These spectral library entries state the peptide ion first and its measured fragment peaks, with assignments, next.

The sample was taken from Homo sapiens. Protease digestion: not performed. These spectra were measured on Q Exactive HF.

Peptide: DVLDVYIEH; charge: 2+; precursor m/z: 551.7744
187.108 [999] "a2", 86.097 [542] "Imm-L/I", 83.707 [401], 130.791 [389], 156.077 [316] "y1", 215.103 [283] "b2", 130.805 [250], 523.186 [240], 285.119 [237] "y2", 83.698 [236],
83.715 [198], 130.781 [158], 209.242 [155], 888.444 [154] "y7", 130.797 [148], 561.269 [138] "y4", 267.109 [130] "y2-H2O", 721.524 [124], 378.166 [107] "internal DVY", 430.650 [95],
130.817 [90], 242.125 [88], 130.769 [84], 398.203 [84] "y3", 136.076 [83] "Imm-Y", 317.217 [83], 406.037 [82], 241.722 [81], 363.520 [81], 83.690 [81],
233.949 [78], 333.866 [77], 105.166 [71], 83.721 [65], 110.850 [64], 92.456 [62], 76.916 [61], 79.330 [58]
Estimated probability: 99%

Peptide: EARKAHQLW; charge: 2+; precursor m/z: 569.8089
129.103 [999], 84.082 [892] "Imm-K-NH3", 934.523 [642] "b8", 110.072 [595] "Imm-H", 86.097 [575] "Imm-L/I", 693.382 [520] "b6", 205.098 [420] "y1", 821.438 [357] "b7", 83.706 [350], 120.081 [283],
318.183 [263] "y2", 201.124 [245], 188.071 [237], 136.076 [221], 84.045 [218] "Imm-E-H2O", 130.793 [217], 906.525 [201] "a8", 710.406 [180], 130.804 [175], 130.780 [170],
173.092 [166] "a2", 556.321 [156] "b5", 209.323 [139], 118.123 [139], 445.254 [138], 101.071 [137] "Imm-Q", 804.411 [130] "b7-NH3", 130.787 [121], 159.092 [116] "Imm-W", 453.344 [116],
459.254 [115] "b8-NH3^2", 102.056 [111] "a1", 552.295 [109], 266.125 [109], 485.285 [106] "b4", 242.150 [106], 166.086 [97], 583.297 [96] "y4", 823.422 [96], 675.369 [94] "b6-H2O",
147.114 [92], 224.140 [92], 197.129 [88], 665.387 [88] "a6", 780.435 [85], 775.575 [81], 465.998 [80], 83.699 [77], 214.155 [77], 561.305 [75],
88.040 [74], 357.189 [74] "b3", 709.844 [74], 552.190 [73], 212.103 [72], 428.230 [69] "y3-H2O", 714.555 [68], 458.759 [66] "b8-H2O^2", 667.358 [65], 388.715 [64],
333.195 [64], 173.129 [63], 183.113 [63], 411.223 [61] "b7^2"
Estimated probability: 99%